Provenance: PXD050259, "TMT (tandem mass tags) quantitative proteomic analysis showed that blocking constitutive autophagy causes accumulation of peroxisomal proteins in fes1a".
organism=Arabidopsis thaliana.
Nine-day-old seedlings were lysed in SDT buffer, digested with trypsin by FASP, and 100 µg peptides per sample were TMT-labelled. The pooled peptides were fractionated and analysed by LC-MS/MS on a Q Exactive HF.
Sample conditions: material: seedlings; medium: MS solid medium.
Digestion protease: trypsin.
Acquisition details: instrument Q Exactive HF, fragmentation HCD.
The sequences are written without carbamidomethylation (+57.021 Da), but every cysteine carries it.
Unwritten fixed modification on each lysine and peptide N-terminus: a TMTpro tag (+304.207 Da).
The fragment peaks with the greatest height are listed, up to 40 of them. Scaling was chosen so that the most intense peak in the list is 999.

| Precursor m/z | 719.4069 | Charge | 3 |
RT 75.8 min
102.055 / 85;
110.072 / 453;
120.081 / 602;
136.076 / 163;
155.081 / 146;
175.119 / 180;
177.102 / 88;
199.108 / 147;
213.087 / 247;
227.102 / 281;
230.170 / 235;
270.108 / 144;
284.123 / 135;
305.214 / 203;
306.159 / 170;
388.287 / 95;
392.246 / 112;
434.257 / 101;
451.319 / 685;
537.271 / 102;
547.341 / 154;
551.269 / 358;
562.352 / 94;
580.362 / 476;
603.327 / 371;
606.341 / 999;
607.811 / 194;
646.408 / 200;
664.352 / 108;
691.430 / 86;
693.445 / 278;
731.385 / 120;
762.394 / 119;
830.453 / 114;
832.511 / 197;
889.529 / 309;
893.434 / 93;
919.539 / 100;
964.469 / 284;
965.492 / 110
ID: SVDIIGFGSGPELEK (99%)
PTMs: only the fixed ones
Monoisotopic mass: 2155.2022 Da
Precursor error: -1.5 ppm
Intensity explained: 53%
Bond coverage: 8 of 14
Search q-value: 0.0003
Stretches of unproven order: V2-D3, F7-G10, P11-E12
Fragment assignments: 451.319 (y1), 580.362 (y2), 693.445 (y3), 919.539 (y5), 392.246 (b1), 606.341 (b3), 832.511 (b5), 889.529 (b6), 562.352 (y2-H2O), 155.081 (internal GP), 199.108 (internal PE-CO), 227.102 (internal PE), 284.123 (internal GPE), 102.055 (E immonium), 120.081 (F immonium), 305.214 (whole tag)